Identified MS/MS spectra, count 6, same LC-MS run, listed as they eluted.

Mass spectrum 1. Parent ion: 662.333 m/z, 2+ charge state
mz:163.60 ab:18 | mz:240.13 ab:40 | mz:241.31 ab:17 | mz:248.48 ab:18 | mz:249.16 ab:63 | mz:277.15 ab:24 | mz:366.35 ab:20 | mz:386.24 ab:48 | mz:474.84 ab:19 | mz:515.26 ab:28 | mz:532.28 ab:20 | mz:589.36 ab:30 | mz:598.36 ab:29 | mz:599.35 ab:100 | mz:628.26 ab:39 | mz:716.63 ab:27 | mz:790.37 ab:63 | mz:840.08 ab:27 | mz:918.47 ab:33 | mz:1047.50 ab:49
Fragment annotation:
mz,ion
532.28,y4
790.37,y6 +EE
918.47,y7 +K
1047.50,y8 +E
277.15,b2 +YL
515.26,y4-NH3
249.16,a2
ID: YLEKEETQQR
Match probability: 90%
Bonds covered: 4 of 9 | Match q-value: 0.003 | Taxon: Aquifex aeolicus | Neutral mass: 1322.651 Da

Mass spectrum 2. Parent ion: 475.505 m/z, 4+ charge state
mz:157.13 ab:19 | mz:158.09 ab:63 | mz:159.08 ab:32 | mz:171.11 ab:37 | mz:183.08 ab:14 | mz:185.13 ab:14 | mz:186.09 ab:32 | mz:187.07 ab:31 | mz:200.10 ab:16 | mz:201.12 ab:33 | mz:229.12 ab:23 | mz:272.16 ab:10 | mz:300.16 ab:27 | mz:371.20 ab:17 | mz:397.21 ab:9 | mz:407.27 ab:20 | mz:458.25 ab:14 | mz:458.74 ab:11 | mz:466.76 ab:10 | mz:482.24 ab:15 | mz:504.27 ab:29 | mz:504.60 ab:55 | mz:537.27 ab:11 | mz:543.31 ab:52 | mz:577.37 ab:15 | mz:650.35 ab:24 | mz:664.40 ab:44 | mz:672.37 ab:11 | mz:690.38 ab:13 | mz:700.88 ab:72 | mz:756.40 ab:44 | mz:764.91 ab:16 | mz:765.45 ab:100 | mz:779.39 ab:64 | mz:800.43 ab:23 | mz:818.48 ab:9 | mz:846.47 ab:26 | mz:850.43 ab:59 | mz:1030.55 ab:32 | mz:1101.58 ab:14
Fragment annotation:
mz,ion
543.31,y5
272.16,y5²⁺
690.38,y6 +F
818.48,y7 +K
1030.55,y9 +PD
1101.58,y10 +A
672.37,y13²⁺ +GGK
700.88,y14²⁺ +G
764.91,y15²⁺ +Q
800.43,y16²⁺ +A
187.07,b2 +AD
300.16,b3 +L
458.25,y8-H2O²⁺
458.74,y8-NH3²⁺
756.40,y15-NH3²⁺
159.08,a2
397.21,internal PEAV
ID: ADLAQGGGKAPDKFPEAVK
Match probability: 99%
Bonds covered: 10 of 18 | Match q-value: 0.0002 | Taxon: Aquifex aeolicus | Neutral mass: 1897.991 Da
Apparently also in the isolation window: NATSAVFLK, charge 2, m/z 475.77; its peaks: b2 186.09, y3 407.27, y5 577.37, y6 664.40, y7 765.45

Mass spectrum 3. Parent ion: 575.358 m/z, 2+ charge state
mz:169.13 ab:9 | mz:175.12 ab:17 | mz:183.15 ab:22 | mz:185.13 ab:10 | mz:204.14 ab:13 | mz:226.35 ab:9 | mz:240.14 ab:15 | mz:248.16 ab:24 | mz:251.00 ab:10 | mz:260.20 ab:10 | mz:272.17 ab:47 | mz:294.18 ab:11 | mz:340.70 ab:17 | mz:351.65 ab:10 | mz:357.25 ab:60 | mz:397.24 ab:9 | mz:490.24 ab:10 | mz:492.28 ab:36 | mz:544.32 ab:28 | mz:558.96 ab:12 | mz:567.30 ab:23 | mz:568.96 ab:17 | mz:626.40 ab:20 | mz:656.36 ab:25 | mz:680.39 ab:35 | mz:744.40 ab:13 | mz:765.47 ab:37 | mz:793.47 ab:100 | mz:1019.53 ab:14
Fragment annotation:
mz,ion
260.20,y2 +IK
357.25,y3 +P
567.30,b5
680.39,b6 +L
340.70,b6²⁺
793.47,b7 +I
397.24,b7²⁺
765.47,a7
ID: RAPQNLIPIK
Match probability: 90%
Bonds covered: 4 of 9 | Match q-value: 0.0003 | Taxon: Aquifex aeolicus | Neutral mass: 1148.701 Da

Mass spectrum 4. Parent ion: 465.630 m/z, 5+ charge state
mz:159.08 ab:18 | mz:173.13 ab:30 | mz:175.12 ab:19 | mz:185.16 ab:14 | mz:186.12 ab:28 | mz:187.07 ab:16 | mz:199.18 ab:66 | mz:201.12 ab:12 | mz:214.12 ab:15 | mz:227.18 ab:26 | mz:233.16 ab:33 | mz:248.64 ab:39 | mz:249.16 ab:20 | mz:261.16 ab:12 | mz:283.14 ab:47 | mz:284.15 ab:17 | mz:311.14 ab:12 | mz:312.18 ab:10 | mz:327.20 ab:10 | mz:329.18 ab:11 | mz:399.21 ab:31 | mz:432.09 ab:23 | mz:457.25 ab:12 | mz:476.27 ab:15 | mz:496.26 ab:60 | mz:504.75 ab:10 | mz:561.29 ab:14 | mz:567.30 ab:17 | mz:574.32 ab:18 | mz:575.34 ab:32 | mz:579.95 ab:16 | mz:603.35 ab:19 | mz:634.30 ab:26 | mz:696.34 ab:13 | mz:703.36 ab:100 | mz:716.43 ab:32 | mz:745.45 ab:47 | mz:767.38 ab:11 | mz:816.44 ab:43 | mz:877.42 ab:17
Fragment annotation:
mz,ion
175.12,y1 +R
312.18,y2 +H
399.21,y3 +S
496.26,y4 +P
248.64,y4²⁺
567.30,y5 +A
284.15,y5²⁺
696.34,y6 +E
767.38,y7 +A
561.29,y10²⁺ +PKE
579.95,y15³⁺
634.30,y16³⁺ +Y
311.14,b2 +YF
283.14,a2
329.18,internal KEA
ID: YFLYTEKEEPKEAEAPSHR
Match probability: 99%
Bonds covered: 11 of 18 | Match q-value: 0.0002 | Taxon: Aquifex aeolicus | Neutral mass: 2323.114 Da

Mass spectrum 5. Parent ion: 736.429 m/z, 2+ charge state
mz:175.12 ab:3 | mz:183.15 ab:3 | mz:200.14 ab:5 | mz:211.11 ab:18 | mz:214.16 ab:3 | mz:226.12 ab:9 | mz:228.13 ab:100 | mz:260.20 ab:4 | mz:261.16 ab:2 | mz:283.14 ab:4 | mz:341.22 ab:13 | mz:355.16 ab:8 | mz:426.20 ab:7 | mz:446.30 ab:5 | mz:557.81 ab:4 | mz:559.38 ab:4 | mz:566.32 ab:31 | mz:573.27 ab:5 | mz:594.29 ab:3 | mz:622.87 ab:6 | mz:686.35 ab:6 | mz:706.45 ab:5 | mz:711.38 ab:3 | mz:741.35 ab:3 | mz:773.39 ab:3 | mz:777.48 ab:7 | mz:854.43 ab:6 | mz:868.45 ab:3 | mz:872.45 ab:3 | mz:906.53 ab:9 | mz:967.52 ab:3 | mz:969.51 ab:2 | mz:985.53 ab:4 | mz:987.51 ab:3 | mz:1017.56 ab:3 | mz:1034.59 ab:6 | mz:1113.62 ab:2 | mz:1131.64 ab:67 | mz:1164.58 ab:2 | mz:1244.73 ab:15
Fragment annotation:
mz,ion
260.20,y2 +LK
446.30,y4 +SV
559.38,y5 +L
706.45,y6 +F
777.48,y7 +A
906.53,y8 +E
1034.59,y9 +Q
1131.64,y10 +P
1244.73,y11 +L
622.87,y11²⁺
228.13,b2 +VQ
341.22,b3 +L
566.32,b5 +PQ
1017.56,y9-NH3
1113.62,y10-H2O
557.81,y10-NH3²⁺
211.11,b2-NH3
200.14,a2
226.12,internal PQ
261.16,internal FL
355.16,internal PQE
426.20,internal PQEA
686.35,internal PQEAFL
ID: VQLPQEAFLSVLK
Match probability: 99%
Bonds covered: 9 of 12 | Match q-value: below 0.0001 | Taxon: Aquifex aeolicus | Neutral mass: 1470.843 Da

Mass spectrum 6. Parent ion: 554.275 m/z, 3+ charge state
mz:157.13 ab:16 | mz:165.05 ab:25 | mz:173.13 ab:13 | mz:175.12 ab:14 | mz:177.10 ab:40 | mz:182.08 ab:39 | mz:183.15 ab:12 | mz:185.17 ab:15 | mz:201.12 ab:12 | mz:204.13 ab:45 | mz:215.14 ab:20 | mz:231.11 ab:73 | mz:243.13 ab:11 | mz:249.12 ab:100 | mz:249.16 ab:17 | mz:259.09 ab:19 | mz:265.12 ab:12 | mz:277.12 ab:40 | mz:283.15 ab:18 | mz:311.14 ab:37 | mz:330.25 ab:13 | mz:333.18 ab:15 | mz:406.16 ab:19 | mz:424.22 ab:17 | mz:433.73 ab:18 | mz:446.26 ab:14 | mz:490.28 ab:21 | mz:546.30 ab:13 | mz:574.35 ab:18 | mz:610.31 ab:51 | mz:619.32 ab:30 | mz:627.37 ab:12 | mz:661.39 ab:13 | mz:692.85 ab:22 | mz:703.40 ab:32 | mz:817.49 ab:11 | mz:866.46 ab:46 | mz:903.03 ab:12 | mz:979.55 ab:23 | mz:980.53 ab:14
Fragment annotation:
mz,ion
204.13,y2 +GK
333.18,y3 +E
446.26,y4 +L
574.35,y5 +K
703.40,y6 +E
866.46,y7 +Y
433.73,y7²⁺
979.55,y8 +L
490.28,y8²⁺
619.32,y10²⁺ +EE
692.85,y11²⁺ +F
277.12,b2 +EF
610.31,y10-H2O²⁺
249.12,a2
215.14,internal EL-CO
243.13,internal EL
259.09,internal EE
406.16,internal FEE
ID: EFFEELYEKLEGK
Match probability: 99%
Bonds covered: 9 of 12 | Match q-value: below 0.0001 | Taxon: Aquifex aeolicus | Neutral mass: 1659.803 Da

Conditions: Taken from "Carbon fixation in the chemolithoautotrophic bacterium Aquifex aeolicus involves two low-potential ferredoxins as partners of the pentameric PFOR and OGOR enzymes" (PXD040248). The sample comes from Aquifex aeolicus. Sample conditions: strain: VF5; material: cells; medium: SME mineral medium with H2/CO2 and thiosulfate; time: late exponential phase; extract: soluble fraction. Proteins were digested with trypsin. How were the spectra acquired? On Q Exactive, using HCD.